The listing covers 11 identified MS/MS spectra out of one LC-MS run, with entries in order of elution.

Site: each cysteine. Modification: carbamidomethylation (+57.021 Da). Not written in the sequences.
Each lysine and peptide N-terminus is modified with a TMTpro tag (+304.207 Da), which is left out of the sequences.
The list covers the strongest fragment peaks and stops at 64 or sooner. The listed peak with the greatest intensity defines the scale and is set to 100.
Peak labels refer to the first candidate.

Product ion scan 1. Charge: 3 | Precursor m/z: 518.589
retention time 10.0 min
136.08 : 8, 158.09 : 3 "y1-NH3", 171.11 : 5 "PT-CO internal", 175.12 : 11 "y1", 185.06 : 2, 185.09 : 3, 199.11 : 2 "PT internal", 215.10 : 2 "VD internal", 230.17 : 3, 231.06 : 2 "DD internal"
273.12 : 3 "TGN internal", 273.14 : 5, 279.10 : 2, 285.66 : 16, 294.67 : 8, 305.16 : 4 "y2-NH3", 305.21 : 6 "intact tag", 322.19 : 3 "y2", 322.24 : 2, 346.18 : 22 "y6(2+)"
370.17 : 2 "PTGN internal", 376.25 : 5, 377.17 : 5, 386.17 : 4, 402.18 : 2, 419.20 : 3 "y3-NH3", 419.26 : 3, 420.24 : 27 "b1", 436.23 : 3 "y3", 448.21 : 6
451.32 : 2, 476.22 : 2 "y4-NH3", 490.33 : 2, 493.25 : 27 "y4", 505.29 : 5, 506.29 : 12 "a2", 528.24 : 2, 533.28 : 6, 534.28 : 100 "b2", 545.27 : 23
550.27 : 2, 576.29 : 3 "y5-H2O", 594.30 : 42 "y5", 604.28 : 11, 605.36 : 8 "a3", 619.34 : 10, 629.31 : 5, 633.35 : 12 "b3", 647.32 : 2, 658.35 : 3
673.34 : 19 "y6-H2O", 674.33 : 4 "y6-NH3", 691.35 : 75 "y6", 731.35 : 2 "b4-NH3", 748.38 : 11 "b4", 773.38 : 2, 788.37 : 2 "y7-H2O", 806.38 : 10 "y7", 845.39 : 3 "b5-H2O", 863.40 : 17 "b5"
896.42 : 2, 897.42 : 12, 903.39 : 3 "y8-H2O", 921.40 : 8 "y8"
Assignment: DNVDDPTGNFR
Chance of being right: 99%
Chemical formula: C59[13C]7H101N17[15N]2O24; Species: Homo sapiens

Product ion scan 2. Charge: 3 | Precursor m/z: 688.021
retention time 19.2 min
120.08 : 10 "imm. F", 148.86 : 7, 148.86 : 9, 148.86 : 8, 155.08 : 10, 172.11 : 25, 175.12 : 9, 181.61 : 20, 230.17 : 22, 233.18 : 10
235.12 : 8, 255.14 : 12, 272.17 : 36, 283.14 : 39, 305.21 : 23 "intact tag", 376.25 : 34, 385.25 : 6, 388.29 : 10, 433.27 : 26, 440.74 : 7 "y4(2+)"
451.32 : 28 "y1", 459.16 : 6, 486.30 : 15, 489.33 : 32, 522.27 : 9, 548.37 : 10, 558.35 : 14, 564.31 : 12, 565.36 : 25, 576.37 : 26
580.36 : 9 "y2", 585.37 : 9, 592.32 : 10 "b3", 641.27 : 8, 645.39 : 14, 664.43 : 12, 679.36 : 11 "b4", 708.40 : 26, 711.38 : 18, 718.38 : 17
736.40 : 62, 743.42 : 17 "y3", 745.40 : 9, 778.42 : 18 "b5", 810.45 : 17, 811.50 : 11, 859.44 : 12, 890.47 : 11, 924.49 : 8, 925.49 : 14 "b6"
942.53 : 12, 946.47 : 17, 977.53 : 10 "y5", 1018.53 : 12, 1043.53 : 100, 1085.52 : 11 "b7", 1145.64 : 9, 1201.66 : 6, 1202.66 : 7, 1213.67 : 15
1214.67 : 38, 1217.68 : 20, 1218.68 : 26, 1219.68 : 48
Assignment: TADSVFCPHYEK
Chance of being right: 90%
Chemical formula: C80[13C]14H142N18[15N]4O27S; Species: Homo sapiens
Looks chimeric with: ALSCPGQPSNCVTIPR, 3+, precursor 687.69. Ions: 175.12 (y1), 272.17 (y2), 385.25 (y3), 486.30 (y4), 489.33 (b2), 576.37 (b3), 585.37 (y5), 736.40 (b4), 745.40 (y6), 859.44 (y7), 890.47 (b6), 946.47 (y8), 1018.53 (b7), 1043.53 (y9)

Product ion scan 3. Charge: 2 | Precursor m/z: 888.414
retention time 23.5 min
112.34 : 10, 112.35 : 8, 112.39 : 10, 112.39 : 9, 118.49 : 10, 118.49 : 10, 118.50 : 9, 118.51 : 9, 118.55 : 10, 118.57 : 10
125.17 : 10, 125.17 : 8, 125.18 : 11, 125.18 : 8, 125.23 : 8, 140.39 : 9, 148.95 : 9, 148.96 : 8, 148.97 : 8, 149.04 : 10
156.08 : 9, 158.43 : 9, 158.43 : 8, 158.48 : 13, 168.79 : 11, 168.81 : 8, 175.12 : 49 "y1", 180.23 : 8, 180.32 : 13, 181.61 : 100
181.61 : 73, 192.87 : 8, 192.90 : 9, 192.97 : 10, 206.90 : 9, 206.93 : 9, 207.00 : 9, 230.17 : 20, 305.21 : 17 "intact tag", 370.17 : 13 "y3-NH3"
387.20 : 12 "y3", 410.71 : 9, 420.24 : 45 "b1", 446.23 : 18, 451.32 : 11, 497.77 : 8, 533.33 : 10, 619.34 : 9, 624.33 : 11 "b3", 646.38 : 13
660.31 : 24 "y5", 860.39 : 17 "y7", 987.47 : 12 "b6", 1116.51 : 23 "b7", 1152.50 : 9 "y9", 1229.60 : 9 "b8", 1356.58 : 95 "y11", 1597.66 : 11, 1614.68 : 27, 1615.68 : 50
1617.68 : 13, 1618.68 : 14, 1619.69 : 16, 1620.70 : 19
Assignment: DGFYEAELCPDR
Chance of being right: 99%
Chemical formula: C71[13C]7H115N17[15N]2O26S; Species: Homo sapiens

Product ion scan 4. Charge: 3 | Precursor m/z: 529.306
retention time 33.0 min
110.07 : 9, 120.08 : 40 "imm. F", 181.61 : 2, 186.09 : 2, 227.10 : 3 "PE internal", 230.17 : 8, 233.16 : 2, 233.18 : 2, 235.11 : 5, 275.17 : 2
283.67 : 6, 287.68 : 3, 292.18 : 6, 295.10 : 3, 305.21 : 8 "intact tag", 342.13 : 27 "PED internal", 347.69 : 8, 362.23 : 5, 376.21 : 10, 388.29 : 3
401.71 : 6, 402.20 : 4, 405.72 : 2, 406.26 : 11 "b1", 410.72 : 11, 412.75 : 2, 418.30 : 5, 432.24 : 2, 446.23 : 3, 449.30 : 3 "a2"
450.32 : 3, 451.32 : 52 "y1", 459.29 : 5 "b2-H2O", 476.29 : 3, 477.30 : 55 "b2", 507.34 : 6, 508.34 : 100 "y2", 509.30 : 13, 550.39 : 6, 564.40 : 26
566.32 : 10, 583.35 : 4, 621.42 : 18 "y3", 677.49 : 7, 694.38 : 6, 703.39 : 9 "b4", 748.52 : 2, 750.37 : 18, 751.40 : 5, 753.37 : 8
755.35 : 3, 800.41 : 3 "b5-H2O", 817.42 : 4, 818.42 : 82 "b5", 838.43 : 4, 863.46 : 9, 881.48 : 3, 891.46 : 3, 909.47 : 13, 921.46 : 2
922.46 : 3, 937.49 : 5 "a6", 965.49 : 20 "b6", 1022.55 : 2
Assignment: TAPEDFLGK
Chance of being right: 99%
Chemical formula: C60[13C]14H118N12[15N]4O21; Species: Homo sapiens
Looks chimeric with: GFGQGSALLK, 3+, precursor 529.32. Ions: 509.30 (b2), 564.40 (y2), 566.32 (b3), 677.49 (y3), 694.38 (b4), 748.52 (y4), 751.40 (b5), 838.43 (b6), 909.47 (b7), 1022.55 (b8)

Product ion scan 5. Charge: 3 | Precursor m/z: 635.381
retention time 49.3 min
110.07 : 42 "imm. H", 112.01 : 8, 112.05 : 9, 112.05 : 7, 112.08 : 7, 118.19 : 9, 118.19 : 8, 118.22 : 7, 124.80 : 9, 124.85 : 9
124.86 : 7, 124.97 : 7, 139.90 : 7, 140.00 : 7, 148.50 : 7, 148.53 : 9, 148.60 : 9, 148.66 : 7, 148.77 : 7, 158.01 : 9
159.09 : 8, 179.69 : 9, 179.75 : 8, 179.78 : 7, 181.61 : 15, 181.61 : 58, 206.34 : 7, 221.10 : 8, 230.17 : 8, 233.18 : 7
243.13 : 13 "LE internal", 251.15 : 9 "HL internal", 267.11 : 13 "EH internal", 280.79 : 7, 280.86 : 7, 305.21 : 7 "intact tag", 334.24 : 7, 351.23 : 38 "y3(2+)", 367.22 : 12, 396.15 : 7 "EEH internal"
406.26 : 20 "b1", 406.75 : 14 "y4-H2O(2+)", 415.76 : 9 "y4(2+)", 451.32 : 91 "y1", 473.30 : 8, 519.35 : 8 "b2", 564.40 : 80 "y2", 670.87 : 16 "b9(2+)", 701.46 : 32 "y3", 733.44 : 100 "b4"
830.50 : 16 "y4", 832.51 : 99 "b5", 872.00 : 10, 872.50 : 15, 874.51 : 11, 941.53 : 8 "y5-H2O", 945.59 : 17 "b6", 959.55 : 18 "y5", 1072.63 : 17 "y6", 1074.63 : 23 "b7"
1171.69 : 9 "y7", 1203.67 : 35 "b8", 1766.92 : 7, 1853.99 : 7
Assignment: TLDVVLEEHLK
Chance of being right: 99%
Chemical formula: C74[13C]14H148N16[15N]4O25; Species: Homo sapiens

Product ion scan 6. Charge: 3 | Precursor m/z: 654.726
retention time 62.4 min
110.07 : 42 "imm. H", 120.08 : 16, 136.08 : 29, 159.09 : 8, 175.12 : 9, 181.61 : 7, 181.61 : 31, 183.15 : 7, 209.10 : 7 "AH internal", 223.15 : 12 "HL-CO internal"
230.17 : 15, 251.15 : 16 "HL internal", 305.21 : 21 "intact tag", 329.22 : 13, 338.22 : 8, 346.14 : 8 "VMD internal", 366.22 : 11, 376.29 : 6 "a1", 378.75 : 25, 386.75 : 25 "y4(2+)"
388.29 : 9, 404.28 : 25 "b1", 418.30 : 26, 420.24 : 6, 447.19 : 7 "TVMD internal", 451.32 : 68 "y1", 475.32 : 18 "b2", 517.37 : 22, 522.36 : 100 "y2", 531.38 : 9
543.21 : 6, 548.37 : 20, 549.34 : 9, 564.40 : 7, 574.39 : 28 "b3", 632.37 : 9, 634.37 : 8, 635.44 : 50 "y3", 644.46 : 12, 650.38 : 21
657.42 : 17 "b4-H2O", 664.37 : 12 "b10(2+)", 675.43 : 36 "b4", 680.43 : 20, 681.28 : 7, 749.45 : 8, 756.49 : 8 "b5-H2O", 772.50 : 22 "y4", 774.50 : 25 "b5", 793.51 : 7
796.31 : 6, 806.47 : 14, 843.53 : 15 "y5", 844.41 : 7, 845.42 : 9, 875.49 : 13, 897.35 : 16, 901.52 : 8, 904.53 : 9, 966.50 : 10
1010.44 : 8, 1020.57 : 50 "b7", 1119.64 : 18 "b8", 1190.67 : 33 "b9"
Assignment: VAVTVMDVAHLAK
Chance of being right: 99%
Chemical formula: C76[13C]14H154N18[15N]4O23S; Species: Homo sapiens

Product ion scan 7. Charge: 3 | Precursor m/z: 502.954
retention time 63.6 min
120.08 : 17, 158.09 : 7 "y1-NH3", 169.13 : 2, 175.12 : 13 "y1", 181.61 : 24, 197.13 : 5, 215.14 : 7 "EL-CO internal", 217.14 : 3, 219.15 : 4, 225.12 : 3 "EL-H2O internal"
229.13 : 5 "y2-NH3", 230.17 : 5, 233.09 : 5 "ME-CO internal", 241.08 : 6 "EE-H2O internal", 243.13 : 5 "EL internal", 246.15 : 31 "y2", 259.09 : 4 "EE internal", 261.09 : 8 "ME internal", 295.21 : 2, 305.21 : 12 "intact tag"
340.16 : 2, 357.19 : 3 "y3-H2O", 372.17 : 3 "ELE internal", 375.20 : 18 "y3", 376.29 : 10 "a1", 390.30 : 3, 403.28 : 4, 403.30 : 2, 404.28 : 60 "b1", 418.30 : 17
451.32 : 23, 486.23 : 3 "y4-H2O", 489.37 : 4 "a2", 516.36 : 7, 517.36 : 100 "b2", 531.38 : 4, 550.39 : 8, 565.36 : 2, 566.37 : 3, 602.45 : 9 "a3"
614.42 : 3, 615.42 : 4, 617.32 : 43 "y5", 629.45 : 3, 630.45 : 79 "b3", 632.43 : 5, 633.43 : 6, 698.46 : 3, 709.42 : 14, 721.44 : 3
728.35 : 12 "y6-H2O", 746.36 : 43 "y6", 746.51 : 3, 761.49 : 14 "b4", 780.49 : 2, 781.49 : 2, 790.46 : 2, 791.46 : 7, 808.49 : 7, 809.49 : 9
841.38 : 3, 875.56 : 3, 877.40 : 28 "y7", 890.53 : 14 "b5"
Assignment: VLLMELEEAR
Chance of being right: 99%
Chemical formula: C60[13C]7H116N14[15N]2O20S; Species: Homo sapiens

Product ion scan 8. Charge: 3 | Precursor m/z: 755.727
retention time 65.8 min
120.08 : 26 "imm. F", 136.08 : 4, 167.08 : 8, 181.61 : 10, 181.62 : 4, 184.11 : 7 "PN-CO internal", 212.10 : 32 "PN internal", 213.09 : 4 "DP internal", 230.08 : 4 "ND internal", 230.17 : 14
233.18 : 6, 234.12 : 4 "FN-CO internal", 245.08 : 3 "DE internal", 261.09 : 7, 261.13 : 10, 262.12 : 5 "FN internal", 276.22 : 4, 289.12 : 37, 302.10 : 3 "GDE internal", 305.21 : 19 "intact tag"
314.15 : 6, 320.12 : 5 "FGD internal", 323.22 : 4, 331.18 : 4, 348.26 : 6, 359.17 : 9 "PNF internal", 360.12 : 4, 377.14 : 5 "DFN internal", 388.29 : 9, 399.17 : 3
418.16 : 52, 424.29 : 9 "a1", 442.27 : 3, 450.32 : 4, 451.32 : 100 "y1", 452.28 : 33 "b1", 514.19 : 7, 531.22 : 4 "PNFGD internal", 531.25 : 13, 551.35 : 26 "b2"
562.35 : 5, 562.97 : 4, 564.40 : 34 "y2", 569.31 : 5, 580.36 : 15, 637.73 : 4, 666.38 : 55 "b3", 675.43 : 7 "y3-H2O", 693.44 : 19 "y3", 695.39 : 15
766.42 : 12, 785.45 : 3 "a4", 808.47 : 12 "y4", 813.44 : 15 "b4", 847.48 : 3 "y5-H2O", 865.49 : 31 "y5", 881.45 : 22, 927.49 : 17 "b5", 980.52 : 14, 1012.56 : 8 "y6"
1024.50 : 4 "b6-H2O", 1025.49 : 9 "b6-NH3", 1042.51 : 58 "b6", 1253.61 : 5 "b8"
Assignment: FVDFNDPNFGDELK
Chance of being right: 99%
Chemical formula: C92[13C]14H155N19[15N]4O31; Species: Homo sapiens

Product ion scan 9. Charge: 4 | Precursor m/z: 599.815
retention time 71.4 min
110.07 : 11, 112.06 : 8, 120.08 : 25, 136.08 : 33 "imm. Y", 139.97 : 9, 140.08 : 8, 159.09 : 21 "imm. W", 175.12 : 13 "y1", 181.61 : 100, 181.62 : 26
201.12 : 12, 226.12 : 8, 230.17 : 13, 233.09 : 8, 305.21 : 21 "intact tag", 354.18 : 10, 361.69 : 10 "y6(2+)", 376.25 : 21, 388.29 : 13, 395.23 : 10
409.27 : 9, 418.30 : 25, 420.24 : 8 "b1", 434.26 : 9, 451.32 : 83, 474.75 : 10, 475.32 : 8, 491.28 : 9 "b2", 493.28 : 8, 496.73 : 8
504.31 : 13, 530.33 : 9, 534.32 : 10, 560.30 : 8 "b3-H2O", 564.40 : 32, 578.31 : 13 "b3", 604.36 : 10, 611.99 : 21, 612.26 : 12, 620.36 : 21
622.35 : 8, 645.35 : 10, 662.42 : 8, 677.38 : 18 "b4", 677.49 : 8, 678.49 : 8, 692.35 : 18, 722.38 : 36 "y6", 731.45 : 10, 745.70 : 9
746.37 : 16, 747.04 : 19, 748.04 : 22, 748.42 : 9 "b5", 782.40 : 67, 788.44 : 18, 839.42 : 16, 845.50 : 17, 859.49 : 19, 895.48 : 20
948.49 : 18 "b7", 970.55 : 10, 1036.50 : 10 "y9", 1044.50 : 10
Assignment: DASVAEAWLLGQEPYLSSR
Chance of being right: 99%
Chemical formula: C101[13C]7H167N25[15N]2O34; Species: Homo sapiens

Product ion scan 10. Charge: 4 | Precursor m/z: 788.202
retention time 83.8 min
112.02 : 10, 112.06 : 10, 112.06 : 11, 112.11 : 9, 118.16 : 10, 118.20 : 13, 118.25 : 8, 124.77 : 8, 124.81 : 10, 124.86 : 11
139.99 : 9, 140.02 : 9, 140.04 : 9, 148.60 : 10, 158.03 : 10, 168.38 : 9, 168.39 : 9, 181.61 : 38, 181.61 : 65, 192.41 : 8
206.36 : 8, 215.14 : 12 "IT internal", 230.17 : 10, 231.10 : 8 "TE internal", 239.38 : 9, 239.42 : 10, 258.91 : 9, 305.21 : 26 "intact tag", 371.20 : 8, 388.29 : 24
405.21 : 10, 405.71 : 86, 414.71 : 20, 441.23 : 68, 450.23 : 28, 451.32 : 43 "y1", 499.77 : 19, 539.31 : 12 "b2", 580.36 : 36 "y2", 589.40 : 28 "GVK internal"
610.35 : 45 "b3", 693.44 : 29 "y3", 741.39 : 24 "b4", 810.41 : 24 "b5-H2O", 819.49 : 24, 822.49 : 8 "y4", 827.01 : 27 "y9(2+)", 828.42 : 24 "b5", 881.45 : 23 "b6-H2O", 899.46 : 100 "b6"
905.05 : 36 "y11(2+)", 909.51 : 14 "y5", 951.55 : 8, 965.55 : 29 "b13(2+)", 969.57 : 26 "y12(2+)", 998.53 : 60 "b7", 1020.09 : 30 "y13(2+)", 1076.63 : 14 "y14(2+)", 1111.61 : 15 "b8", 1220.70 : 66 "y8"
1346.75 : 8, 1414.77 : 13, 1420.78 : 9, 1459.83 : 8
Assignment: SFAMSAVITEGVKPTLSELEK
Chance of being right: 99%
Chemical formula: C123[13C]21H240N26[15N]6O42S; Species: Homo sapiens

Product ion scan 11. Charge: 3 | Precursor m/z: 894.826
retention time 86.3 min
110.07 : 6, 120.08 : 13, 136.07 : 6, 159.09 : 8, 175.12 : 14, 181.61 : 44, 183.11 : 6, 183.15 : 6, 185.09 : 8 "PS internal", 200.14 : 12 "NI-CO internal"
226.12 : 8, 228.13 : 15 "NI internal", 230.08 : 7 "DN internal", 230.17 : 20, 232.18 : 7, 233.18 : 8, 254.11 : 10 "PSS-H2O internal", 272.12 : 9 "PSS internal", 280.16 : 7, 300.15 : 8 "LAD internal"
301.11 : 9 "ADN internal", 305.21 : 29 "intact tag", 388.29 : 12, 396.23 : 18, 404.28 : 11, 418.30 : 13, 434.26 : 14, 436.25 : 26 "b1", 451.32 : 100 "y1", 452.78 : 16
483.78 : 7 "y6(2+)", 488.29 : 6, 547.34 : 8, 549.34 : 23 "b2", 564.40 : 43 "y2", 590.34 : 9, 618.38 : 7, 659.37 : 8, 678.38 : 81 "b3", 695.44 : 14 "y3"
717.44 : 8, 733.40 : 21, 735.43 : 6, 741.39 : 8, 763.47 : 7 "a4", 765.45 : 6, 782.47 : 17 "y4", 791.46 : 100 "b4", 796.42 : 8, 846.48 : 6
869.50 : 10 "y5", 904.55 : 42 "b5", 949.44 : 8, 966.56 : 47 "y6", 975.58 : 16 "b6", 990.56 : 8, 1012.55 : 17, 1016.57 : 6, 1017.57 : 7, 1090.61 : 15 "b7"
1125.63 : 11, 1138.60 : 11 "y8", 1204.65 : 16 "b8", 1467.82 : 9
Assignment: MIELLADNINLGDPSSMLK
Chance of being right: 99%
Chemical formula: C105[13C]14H202N24[15N]4O36S2; Species: Homo sapiens

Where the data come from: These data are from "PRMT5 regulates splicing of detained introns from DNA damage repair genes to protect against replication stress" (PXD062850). Organism of origin: Homo sapiens. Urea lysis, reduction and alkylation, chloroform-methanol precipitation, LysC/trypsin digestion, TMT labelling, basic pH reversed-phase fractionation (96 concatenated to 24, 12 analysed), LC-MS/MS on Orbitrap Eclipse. Experimental condition: material: Merkel cell carcinoma cells. Digestion: trypsin. These are HCD spectra acquired on Orbitrap Eclipse.